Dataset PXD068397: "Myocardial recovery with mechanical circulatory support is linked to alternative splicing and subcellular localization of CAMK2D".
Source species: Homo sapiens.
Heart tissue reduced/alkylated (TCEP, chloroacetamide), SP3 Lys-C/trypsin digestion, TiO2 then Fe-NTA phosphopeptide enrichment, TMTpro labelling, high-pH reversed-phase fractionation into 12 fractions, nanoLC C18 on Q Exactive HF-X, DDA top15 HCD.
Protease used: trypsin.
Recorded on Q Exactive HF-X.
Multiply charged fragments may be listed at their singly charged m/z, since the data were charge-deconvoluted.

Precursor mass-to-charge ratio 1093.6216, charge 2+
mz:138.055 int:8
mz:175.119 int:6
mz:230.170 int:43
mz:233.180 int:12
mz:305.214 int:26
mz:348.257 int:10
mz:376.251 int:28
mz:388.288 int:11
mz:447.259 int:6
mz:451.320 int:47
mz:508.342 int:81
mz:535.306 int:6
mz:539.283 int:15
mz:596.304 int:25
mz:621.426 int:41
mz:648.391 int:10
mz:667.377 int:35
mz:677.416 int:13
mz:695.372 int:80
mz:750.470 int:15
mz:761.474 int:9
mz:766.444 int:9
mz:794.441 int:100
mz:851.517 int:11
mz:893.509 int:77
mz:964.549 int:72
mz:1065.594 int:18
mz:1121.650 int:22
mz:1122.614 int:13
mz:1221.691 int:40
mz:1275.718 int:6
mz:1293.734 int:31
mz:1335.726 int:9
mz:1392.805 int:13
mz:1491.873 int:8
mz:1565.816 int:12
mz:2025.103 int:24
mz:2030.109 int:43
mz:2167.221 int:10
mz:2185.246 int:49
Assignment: [+304.2071]-AM[+31.9898]GVVVATGVNTEIGK[+304.2071] [90%]
Modifications: a TMTpro tag on the N-terminus, dioxidation on M2 and a TMTpro tag on K16
Formula: C82[13C]14H166N20[15N]4O30S
Mass error: +0.6 ppm
Intensity explained: 77%
Bonds covered: 15 of 15
Organism: Homo sapiens
Residues the ladder does not order: none
Peak identities:
- 305.21: tag ion
- 348.26: a(1)+
- 376.25: b(1)+
- 451.32: y(1)+
- 508.34: y(2)+
- 539.28: b(2)+
- 596.30: b(3)+
- 621.43: y(3)+
- 667.38: a(4)+
- 695.37: b(4)+
- 750.47: y(4)+
- 766.44: a(5)+
- 794.44: b(5)+
- 851.52: y(5)+
- 893.51: b(6)+
- 964.55: b(7)+
- 1065.59: b(8)+
- 1121.65: y(8)+
- 1122.61: b(9)+
- 1221.69: b(10)+
- 1275.72: y(10)-H2O+
- 1293.73: y(10)+
- 1335.73: b(11)+
- 1392.81: y(11)+
- 1491.87: y(12)+
- 1565.82: b(13)+